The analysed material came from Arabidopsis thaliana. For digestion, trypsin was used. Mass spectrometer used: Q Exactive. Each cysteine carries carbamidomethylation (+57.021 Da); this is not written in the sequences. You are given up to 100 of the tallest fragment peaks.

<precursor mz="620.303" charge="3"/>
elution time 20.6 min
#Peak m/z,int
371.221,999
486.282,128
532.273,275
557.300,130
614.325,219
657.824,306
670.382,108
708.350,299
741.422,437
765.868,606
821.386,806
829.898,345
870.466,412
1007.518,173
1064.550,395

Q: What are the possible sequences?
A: SLQDTSYGHEALADPVR
Est. probability: 99%

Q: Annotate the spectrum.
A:
371.221 → y7^2
557.300 → y5
657.824 → y12^2
670.382 → y6
708.350 → y13^2
741.422 → y7
765.868 → y14^2
821.386 → y15-NH3^2
829.898 → y15^2
870.466 → y8
1007.518 → y9
1064.550 → y10

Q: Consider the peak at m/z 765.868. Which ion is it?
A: The peak at m/z 765.868 is the ion y14^2, which here means the last 14 residues (DTSYGHEALADPVR), charge 2+.